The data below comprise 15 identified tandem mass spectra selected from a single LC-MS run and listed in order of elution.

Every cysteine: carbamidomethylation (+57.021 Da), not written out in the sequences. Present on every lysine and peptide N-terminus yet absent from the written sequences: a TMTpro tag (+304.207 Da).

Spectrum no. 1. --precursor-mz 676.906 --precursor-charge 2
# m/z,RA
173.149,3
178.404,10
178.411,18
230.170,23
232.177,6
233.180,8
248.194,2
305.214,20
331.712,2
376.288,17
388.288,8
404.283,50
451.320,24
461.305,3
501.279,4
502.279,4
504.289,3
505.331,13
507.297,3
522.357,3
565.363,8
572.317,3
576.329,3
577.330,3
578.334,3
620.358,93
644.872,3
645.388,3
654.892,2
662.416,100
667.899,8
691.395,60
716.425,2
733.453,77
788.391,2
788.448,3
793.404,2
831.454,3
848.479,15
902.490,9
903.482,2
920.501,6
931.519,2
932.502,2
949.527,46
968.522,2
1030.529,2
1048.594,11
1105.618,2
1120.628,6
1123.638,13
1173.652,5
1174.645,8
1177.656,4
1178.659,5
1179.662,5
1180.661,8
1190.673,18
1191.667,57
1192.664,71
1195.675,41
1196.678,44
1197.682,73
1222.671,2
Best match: VTDAPNK, 99%
Share of listed intensity explained: 52%; Cleavages seen: 6 of 6; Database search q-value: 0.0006; Protein match: C-Jun-amino-terminal kinase-interacting protein 4 (SPAG9, O60271); Protein positions: 304-310; Order taken from the database: none
Peak annotations: intact tag 305.214 | a1 376.288 | b1 404.283 | y1 451.320 | b2 505.331 | y2 565.363 | b3 620.358 | y3-NH3 645.388 | y3 662.416 | precursor-H2O++ 667.899 | b4 691.395 | y4-NH3 716.425 | y4 733.453 | b5 788.448 | y5-NH3 831.454 | y5 848.479 | b6 902.490 | y6-H2O 931.519 | y6-NH3 932.502 | y6 949.527

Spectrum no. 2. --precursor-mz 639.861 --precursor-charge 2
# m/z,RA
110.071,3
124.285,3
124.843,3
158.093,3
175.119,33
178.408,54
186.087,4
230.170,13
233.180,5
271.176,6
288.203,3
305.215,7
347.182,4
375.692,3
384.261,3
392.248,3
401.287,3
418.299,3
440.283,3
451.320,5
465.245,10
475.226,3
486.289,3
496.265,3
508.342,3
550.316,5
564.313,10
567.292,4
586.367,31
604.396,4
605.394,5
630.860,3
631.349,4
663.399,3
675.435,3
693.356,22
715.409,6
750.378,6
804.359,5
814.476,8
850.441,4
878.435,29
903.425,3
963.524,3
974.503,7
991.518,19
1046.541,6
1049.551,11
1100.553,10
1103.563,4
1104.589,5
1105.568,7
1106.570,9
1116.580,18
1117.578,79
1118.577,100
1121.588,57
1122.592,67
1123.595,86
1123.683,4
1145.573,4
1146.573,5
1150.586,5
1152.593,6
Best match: CVEGQLLR, 99%
Share of listed intensity explained: 25%; Cleavages seen: 7 of 7; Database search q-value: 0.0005; Protein match: Pseudouridylate synthase 7 homolog (PUS7, Q96PZ0); Protein positions: 443-450; Order taken from the database: none
Peak annotations: y1-NH3 158.093 | y1 175.119 | y2-NH3 271.176 | y2 288.203 | intact tag 305.215 | y3-NH3 384.261 | y3 401.287 | b1 465.245 | b2 564.313 | y5 586.367 | precursor-H2O++ 630.860 | precursor-NH3++ 631.349 | b3 693.356 | y6 715.409 | b4 750.378 | y7 814.476 | a5 850.441 | b5 878.435 | a6 963.524 | b6 991.518

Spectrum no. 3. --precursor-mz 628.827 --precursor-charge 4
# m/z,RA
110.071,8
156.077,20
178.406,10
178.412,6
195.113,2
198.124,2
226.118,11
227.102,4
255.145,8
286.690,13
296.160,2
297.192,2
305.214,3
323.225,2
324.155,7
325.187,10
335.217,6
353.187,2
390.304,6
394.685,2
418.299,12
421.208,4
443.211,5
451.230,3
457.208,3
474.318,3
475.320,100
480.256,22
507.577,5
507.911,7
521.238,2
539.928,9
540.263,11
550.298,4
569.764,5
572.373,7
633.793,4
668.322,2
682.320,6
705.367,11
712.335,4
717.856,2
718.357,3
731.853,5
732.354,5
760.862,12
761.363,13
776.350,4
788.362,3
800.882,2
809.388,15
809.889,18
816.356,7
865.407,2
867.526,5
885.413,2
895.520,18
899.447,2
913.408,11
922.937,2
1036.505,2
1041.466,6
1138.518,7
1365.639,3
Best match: LGPPPEPPGGLCHGHPQPQVH, 99%
Share of listed intensity explained: 73%; Cleavages seen: 12 of 20; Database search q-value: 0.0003; Protein match: Nuclear factor NF-kappa-B p100 subunit (NFKB2, Q00653); Protein positions: 880-900; Order taken from the database: P4-E6, G9-C12, G14-H15, P16-Q17, P18-Q19
Peak annotations: H immonium 110.071 | y1 156.077 | PP internal 195.113 | PQ-CO internal 198.124 | PQ internal 226.118 | PE internal 227.102 | y2 255.145 | intact tag 305.214 | PPE internal 324.155 | PQV internal 325.187 | y6++ 353.187 | a1 390.304 | b1 418.299 | PPPE internal 421.208 | PQPQ internal 451.230 | b2 475.320 | y4 480.256 | y14+++ 507.577 | y14+++ 13C 507.911 | y15+++ 539.928 | y15+++ 13C 540.263 | PQPQV internal 550.298 | b3 572.373 | y6 705.367 | y13++ 712.335 | y14++ 760.862 | y14++ 13C 761.363 | y15-NH3++ 800.882 | y15++ 809.388 | y15++ 13C 809.889 | a6 867.526 | b6 895.520 | y8 899.447 | y9 1036.505

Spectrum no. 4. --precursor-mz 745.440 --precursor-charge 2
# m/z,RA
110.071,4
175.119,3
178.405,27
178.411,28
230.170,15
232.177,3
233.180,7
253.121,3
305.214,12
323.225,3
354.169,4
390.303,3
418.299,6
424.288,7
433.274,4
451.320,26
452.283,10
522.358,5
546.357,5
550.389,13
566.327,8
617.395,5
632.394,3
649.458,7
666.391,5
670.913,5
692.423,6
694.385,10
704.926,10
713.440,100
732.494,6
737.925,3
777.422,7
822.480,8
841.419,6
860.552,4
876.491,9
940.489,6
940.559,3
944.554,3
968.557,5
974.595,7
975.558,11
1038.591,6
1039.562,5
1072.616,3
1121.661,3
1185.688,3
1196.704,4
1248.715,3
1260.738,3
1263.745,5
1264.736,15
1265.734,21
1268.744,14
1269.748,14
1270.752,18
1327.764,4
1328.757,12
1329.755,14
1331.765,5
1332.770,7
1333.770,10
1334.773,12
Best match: FNQM(ox)VVK, 99%
Share of listed intensity explained: 44%; Cleavages seen: 6 of 6; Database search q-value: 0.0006; Protein match: Rho-associated protein kinase 1 (ROCK1, Q13464); Protein positions: 1048-1054; Order taken from the database: none
Peak annotations: intact tag 305.214 | a1 424.288 | y1 451.320 | b1 452.283 | y2 550.389 | b2 566.327 | y3 649.458 | a3 666.391 | b3 694.385 | precursor-CH4SO++ 713.440 | y4-CH4SO 732.494 | b4-CH4SO 777.422 | b4 841.419 | y5-CH4SO 860.552 | b5-CH4SO 876.491 | b5 940.489 | y6-CH4SO 974.595 | b6-CH4SO 975.558 | y6 1038.591 | b6 1039.562

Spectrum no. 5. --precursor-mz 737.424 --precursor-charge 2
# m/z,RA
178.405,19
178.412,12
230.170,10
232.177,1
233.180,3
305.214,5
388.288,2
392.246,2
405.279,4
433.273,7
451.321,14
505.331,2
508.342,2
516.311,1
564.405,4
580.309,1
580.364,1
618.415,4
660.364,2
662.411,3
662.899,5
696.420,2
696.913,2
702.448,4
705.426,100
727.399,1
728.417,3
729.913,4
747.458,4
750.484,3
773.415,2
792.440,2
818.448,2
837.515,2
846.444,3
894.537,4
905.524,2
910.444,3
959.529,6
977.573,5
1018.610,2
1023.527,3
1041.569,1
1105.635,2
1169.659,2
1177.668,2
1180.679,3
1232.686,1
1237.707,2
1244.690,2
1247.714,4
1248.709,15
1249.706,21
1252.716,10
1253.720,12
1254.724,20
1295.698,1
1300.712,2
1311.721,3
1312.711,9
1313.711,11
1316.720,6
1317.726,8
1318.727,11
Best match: QM(ox)GSWLK, 90%
Share of listed intensity explained: 41%; Cleavages seen: 6 of 6; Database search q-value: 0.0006; Protein match: Plasma alpha-L-fucosidase (FUCA2, Q9BTY2); Protein positions: 355-361; Order taken from the database: none
Peak annotations: intact tag 305.214 | a1 405.279 | b1 433.273 | y1 451.321 | b2-CH4SO 516.311 | y2 564.405 | b2 580.309 | b4-CH4SO 660.364 | precursor-CH4SO++ 705.426 | precursor-H2O++ 728.417 | y3 750.484 | y4 837.515 | b5-CH4SO 846.444 | y5 894.537 | b5 910.444 | b6-CH4SO 959.529 | y6-CH4SO 977.573 | b6 1023.527 | y6 1041.569

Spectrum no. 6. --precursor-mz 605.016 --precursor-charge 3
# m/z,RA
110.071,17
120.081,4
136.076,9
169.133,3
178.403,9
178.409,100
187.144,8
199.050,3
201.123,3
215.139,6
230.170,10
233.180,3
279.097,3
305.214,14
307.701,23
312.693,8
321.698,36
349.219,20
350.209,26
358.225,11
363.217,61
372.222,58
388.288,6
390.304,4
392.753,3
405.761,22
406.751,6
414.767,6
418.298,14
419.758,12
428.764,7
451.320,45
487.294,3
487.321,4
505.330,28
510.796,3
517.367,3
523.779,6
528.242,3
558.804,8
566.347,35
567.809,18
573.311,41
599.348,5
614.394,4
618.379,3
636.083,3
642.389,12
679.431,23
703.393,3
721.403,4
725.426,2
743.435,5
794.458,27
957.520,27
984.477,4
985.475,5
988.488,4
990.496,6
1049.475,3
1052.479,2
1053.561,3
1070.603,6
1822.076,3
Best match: ISHTLYDLDK, 99%
Share of listed intensity explained: 58%; Cleavages seen: 9 of 9; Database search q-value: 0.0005; Protein match: Cryptochrome-1 (CRY1, Q16526); Protein positions: 128-137; Order taken from the database: none
Peak annotations: H immonium 110.071 | Y immonium 136.076 | TL-CO internal 187.144 | TL internal 215.139 | YD internal 279.097 | intact tag 305.214 | b3-H2O++ 312.693 | b3++ 321.698 | b4-H2O++ 363.217 | b4++ 372.222 | a1 390.304 | b1 418.298 | b5-H2O++ 419.758 | b5++ 428.764 | y1 451.320 | b2-H2O 487.321 | b2 505.330 | b7-H2O++ 558.804 | y2 566.347 | b7++ 567.809 | a3 614.394 | b3 642.389 | y3 679.431 | b4-H2O 725.426 | b4 743.435 | y4 794.458 | y5 957.520 | y6 1070.603

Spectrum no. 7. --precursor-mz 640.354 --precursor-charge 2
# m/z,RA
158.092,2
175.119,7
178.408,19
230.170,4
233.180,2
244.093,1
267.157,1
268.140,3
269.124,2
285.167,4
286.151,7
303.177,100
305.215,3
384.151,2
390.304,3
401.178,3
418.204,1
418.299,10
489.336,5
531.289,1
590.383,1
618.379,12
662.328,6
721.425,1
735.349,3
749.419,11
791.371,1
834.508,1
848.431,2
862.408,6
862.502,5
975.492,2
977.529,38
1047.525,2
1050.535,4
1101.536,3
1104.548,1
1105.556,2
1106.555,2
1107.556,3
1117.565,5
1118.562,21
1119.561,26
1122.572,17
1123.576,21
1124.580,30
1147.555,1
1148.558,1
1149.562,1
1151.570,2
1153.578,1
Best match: LAEMLDQR, 99%
Share of listed intensity explained: 56%; Cleavages seen: 7 of 7; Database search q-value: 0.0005; Protein match: E3 ubiquitin-protein ligase BRE1A (RNF20, Q5VTR2); Protein positions: 58-65; Order taken from the database: none
Peak annotations: y1-NH3 158.092 | y1 175.119 | DQ internal 244.093 | y2-H2O 285.167 | y2-NH3 286.151 | y2 303.177 | intact tag 305.215 | a1 390.304 | y3-NH3 401.178 | y3 418.204 | b1 418.299 | b2 489.336 | y4 531.289 | a3 590.383 | b3 618.379 | y5 662.328 | a4 721.425 | b4 749.419 | y6 791.371 | a5 834.508 | y7 862.408 | b5 862.502 | b6 977.529

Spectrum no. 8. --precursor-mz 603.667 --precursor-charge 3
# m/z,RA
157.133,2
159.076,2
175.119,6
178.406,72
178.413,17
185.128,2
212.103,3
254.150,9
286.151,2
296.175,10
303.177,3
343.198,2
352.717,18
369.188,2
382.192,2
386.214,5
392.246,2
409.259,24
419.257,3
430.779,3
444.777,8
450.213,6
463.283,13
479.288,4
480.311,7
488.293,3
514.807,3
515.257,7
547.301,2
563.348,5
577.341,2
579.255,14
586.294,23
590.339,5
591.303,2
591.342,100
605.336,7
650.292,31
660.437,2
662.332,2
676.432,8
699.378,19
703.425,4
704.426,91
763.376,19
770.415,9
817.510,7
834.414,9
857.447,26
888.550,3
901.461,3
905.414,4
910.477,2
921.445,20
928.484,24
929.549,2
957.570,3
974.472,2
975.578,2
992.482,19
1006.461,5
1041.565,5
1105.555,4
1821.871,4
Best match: SAQILASALAEM(ox)QR, 99%
Share of listed intensity explained: 68%; Cleavages seen: 13 of 13; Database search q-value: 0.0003; Protein match: Matrix metalloproteinase-15 (MMP15, P51511); Protein positions: 75-88; Order taken from the database: none
Peak annotations: LA-CO internal 157.133 | AS internal 159.076 | y1 175.119 | LA internal 185.128 | y2-NH3 286.151 | y2 303.177 | LASA internal 343.198 | y6++ 382.192 | y3-CH4SO 386.214 | b1 392.246 | y3 450.213 | b2 463.283 | y4-CH4SO 515.257 | a3 563.348 | y4 579.255 | y5-CH4SO 586.294 | b3 591.342 | y5 650.292 | a4 676.432 | y6-CH4SO 699.378 | b4 704.426 | y6 763.376 | y7-CH4SO 770.415 | b5 817.510 | y7 834.414 | y8-CH4SO 857.447 | b6 888.550 | y8 921.445 | y9-CH4SO 928.484 | b7-H2O 957.570 | y9-H2O 974.472 | b7 975.578 | y9 992.482 | y10-CH4SO 1041.565

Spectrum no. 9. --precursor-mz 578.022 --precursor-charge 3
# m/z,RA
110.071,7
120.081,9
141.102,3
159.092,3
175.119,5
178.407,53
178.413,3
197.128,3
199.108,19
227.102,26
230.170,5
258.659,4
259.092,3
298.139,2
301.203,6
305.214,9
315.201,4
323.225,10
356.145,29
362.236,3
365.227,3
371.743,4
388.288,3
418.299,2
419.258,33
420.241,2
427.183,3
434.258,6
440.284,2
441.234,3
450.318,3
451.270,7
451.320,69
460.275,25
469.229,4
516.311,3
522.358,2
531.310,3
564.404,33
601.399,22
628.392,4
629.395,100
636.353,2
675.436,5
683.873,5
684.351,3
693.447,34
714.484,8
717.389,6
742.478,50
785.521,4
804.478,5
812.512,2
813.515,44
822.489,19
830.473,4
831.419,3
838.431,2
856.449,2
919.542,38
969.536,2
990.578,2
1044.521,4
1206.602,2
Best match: GGPILAPEEIK, 99%
Share of listed intensity explained: 76%; Cleavages seen: 10 of 10; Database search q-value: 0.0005; Protein match: Protein ECT2 (ECT2, Q9H8V3); Protein positions: 489-499; Order taken from the database: none
Peak annotations: PE-CO internal 199.108 | PE internal 227.102 | EE internal 259.092 | APE internal 298.139 | intact tag 305.214 | PEE internal 356.145 | b1 362.236 | b2 419.258 | APEE internal 427.183 | y5-H2O++ 451.270 | y1 451.320 | y5++ 460.275 | PEEI internal 469.229 | b3 516.311 | y2 564.404 | a4 601.399 | b4 629.395 | y3-H2O 675.436 | y3 693.447 | a5 714.484 | b5 742.478 | a6 785.521 | y4-H2O 804.478 | b6 813.515 | y4 822.489 | y5 919.542 | y6 990.578

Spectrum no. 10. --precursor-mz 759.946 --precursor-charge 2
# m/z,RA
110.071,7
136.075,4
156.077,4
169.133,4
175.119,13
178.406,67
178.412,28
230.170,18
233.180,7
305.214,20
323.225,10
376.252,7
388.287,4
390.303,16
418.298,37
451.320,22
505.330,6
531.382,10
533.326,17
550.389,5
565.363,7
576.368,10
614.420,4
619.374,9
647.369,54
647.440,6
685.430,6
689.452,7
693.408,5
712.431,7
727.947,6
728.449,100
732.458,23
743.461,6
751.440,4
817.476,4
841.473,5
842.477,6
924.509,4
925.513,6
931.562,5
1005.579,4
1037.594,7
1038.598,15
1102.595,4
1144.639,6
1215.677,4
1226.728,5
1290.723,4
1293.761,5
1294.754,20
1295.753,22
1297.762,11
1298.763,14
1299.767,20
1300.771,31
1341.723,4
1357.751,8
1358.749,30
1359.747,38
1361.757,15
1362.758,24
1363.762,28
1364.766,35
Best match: ILM(ox)EFNK, 90%
Share of listed intensity explained: 16%; Cleavages seen: 6 of 6; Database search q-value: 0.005; Protein match: Structural maintenance of chromosomes protein 3 (SMC3, Q9UQE7); Protein positions: 572-578; Order taken from the database: none
Peak annotations: intact tag 305.214 | a1 390.303 | b1 418.298 | y1 451.320 | b2 531.382 | y2 565.363 | b3-CH4SO 614.420 | y3 712.431 | precursor-CH4SO++ 727.947 | b4-CH4SO 743.461 | y4 841.473 | y5-CH4SO 924.509 | y6-CH4SO 1037.594

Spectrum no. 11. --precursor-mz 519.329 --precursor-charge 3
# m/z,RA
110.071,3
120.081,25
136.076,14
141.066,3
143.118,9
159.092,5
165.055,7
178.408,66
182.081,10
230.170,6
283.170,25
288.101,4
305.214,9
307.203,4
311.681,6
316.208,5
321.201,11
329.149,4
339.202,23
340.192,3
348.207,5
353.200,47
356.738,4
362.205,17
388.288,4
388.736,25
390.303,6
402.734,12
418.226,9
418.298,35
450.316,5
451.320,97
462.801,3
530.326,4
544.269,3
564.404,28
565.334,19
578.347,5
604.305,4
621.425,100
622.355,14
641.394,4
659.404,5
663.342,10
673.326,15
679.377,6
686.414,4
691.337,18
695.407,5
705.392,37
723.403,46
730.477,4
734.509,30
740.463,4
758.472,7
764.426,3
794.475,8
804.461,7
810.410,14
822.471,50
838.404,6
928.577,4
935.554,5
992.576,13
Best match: IM(ox)GTVLGIK, 99%
Share of listed intensity explained: 53%; Cleavages seen: 8 of 8; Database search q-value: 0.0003; Protein match: Mitogen-activated protein kinase kinase kinase 4 (MAP3K4, Q9Y6R4); Protein positions: 409-417; Order taken from the database: none
Peak annotations: intact tag 305.214 | a1 390.303 | b1 418.298 | y1 451.320 | y2 564.404 | b2 565.334 | y3 621.425 | b3 622.355 | b4-CH4SO 659.404 | a4 695.407 | b4-H2O 705.392 | b4 723.403 | y4 734.509 | b5-CH4SO 758.472 | a5 794.475 | b5-H2O 804.461 | b5 822.471 | b7-CH4SO 928.577 | b6 935.554 | b7 992.576

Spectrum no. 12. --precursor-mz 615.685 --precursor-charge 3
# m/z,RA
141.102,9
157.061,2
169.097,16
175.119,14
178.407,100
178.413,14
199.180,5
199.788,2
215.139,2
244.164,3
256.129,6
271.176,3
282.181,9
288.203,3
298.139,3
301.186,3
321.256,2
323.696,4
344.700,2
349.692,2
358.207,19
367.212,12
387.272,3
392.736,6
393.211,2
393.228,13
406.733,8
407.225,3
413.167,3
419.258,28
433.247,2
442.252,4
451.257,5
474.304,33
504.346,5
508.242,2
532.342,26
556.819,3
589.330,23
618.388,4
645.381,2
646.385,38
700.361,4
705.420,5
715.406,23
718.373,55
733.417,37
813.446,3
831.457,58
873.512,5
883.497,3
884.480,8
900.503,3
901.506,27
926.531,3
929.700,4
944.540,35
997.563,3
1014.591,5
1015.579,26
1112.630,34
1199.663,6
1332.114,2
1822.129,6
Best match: NLNSPALLEDSVIR, 99%
Share of listed intensity explained: 70%; Cleavages seen: 13 of 13; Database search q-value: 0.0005; Protein match: GPI ethanolamine phosphate transferase 2, catalytic subunit (PIGG, Q5H8A4); Protein positions: 136-149; Order taken from the database: none
Peak annotations: PA-CO internal 141.102 | PA internal 169.097 | y1 175.119 | SPA internal 256.129 | y2-NH3 271.176 | PAL internal 282.181 | y2 288.203 | y3 387.272 | y7-H2O++ 407.225 | b1 419.258 | y4 474.304 | a2 504.346 | b2 532.342 | y10++ 556.819 | y5 589.330 | a3 618.388 | b3 646.385 | y6-H2O 700.361 | a4 705.420 | b4-H2O 715.406 | y6 718.373 | b4 733.417 | b5-NH3 813.446 | y7 831.457 | a6 873.512 | b6-H2O 883.497 | b6-NH3 884.480 | b6 901.506 | y8-H2O 926.531 | y8 944.540 | b7-NH3 997.563 | b7 1014.591 | y9 1015.579 | y10 1112.630 | y11 1199.663

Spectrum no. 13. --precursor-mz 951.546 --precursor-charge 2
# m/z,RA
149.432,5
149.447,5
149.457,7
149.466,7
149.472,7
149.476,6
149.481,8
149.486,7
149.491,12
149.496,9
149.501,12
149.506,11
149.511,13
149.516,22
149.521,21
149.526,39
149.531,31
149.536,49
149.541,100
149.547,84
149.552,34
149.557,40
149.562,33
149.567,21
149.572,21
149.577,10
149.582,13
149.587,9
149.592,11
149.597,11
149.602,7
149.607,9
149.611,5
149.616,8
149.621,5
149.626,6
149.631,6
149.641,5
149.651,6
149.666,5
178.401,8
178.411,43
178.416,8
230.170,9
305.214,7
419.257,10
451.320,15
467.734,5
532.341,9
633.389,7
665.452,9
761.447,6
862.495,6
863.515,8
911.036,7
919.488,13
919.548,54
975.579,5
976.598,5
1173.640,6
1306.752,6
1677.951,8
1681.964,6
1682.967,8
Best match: NITQTLM(ox)DTLK, 90%
Share of listed intensity explained: 15%; Cleavages seen: 8 of 10; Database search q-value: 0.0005; Protein match: Rab3 GTPase-activating protein non-catalytic subunit (RAB3GAP2, Q9H2M9); Protein positions: 611-621; Order taken from the database: M7-D8, T9-L10
Peak annotations: intact tag 305.214 | b1 419.257 | y1 451.320 | b2 532.341 | b3 633.389 | y3 665.452 | b4 761.447 | b5 862.495 | y5-CH4SO 863.515 | precursor-CH4SO++ 919.548 | b6 975.579 | y6-CH4SO 976.598 | b8-CH4SO 1173.640 | y9-CH4SO 1306.752

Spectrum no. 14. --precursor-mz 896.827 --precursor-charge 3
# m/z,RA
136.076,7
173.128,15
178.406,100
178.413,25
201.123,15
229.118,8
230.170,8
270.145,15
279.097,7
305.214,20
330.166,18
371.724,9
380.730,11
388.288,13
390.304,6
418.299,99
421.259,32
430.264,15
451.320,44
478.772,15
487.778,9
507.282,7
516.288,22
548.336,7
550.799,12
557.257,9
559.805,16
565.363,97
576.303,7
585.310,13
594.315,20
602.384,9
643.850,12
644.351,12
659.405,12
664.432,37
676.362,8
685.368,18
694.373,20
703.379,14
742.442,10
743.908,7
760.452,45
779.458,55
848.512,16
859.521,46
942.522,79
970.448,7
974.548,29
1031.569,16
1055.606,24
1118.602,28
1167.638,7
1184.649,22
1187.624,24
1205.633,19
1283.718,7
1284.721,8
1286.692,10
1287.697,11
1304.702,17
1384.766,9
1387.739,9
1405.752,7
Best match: LPSGTVDGSSVTVEIYDVNK, 99%
Share of listed intensity explained: 65%; Cleavages seen: 18 of 19; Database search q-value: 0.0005; Protein match: Kelch repeat and BTB domain-containing protein 2 (KBTBD2, Q8IY47); Protein positions: 487-506; Order taken from the database: P2-S3
Peak annotations: Y immonium 136.076 | TV-CO internal 173.128 | TV internal 201.123 | VE internal 229.118 | YD internal 279.097 | intact tag 305.214 | TVE internal 330.166 | a1 390.304 | b1 418.299 | y1 451.320 | y2-NH3 548.336 | PSGTVD internal 557.257 | y2 565.363 | b3 602.384 | b4 659.405 | y3 664.432 | b5-H2O 742.442 | b5 760.452 | y4 779.458 | b6 859.521 | y5 942.522 | b7 974.548 | b8 1031.569 | y6 1055.606 | b9 1118.602 | y7 1184.649 | b10-H2O 1187.624 | b10 1205.633 | y8 1283.718 | y8 13C 1284.721 | b11-H2O 1286.692 | b11-H2O 13C 1287.697 | b11 1304.702 | y9 1384.766 | b12-H2O 1387.739 | b12 1405.752

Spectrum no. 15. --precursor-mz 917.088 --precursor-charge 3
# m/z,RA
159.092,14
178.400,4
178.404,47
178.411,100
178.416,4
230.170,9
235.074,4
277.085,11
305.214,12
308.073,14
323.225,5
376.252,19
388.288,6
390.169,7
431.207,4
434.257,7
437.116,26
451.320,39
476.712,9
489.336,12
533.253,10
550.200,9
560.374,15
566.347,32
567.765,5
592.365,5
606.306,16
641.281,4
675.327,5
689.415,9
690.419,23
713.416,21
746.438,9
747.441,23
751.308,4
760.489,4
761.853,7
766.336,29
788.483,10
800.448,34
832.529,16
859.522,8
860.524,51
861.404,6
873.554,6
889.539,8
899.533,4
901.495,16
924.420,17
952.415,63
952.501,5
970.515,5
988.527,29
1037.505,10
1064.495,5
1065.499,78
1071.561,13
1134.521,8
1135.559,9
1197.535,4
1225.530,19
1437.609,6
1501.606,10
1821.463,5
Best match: EGDCWICM(ox)ELM(ox)STSFDK, 99%
Share of listed intensity explained: 54%; Cleavages seen: 14 of 16; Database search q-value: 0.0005; Protein match: Dual specificity mitogen-activated protein kinase kinase 4 (MAP2K4, P45985); Protein positions: 171-187; Order taken from the database: G2-D3, M8-E9
Peak annotations: W immonium 159.092 | M(ox)S internal 235.074 | M(ox)E internal 277.085 | intact tag 305.214 | CM(ox) internal 308.073 | M(ox)EL internal 390.169 | b1 434.257 | CM(ox)E internal 437.116 | y1 451.320 | ICM(ox)E internal 550.200 | y2 566.347 | b3 606.306 | y3 713.416 | b4 766.336 | y4 800.448 | y5 901.495 | a5 924.420 | b5 952.415 | y6-H2O 970.515 | y6 988.527 | a6 1037.505 | b6 1065.499 | y7-CH4SO 1071.561 | y7 1135.559 | a7 1197.535 | b7 1225.530 | b9-CH4SO 1437.609 | b9 1501.606

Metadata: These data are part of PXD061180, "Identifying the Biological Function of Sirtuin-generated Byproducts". The biological material was derived from Homo sapiens. The sample: strain: HCT116; material: cell lysate; extract: soluble fraction after 48-58 °C heat gradient; multiplexed treatments: water control, O-acetyl-ADP-ribose, ADP-ribose, nicotinamide, NAD, AMP (1 mM each). The proteins had been digested by trypsin. Mass spectrometer Orbitrap Fusion Lumos, fragmentation HCD.